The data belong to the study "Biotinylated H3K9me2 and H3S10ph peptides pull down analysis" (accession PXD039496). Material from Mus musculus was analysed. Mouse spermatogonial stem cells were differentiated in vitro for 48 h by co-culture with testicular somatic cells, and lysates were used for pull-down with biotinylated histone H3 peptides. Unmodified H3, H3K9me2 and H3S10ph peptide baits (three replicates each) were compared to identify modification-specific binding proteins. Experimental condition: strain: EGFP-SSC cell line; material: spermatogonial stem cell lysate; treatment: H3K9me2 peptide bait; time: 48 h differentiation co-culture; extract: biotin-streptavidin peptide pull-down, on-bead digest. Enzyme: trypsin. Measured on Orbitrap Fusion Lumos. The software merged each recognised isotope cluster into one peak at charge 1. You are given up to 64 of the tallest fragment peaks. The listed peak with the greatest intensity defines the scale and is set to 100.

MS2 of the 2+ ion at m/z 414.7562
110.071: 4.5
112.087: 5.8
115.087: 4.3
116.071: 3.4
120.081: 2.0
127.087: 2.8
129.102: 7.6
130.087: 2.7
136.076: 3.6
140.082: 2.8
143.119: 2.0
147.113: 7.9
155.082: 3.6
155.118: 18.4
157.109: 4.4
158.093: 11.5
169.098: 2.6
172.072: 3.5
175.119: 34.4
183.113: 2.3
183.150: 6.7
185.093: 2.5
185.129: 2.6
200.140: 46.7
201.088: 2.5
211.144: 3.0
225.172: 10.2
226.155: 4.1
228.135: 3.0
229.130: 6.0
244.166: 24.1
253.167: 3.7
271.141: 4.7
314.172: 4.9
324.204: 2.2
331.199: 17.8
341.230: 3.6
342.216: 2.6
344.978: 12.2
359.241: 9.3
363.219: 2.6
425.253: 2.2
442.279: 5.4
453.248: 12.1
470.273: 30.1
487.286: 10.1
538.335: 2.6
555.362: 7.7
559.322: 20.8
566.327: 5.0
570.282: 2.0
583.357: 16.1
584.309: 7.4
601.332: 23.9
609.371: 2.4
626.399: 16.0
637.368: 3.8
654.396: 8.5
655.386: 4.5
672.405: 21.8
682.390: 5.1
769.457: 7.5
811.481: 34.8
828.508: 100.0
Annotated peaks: 175.12 [y1 +R]; 359.24 [y3 +LA]; 559.32 [y5 +AE]; 672.41 [y6 +L]; 341.23 [b3 +RLA]; 470.27 [b4 +E]; 583.36 [b5 +L]; 654.40 [b6 +A]; 157.11 [y1-H2O]; 158.09 [y1-NH3]; 229.13 [y2-NH3]; 342.22 [y3-NH3]; 253.17 [b2-NH3]; 324.20 [b3-NH3]; 453.25 [b4-NH3]; 566.33 [b5-NH3]; 637.37 [b6-NH3]; 442.28 [a4]; 555.36 [a5]; 626.40 [a6]; 828.51 [p]; 314.17 [LAE internal]; 112.09 [immonium R-NH3]
Ranked matches:
1. RLAELAR: 99%
Modified residues: none
Chemical formula: C35H65N13O10
Cleavages seen: 6 of 6
Organism: Mus musculus
Neutral mass: 827.498 Da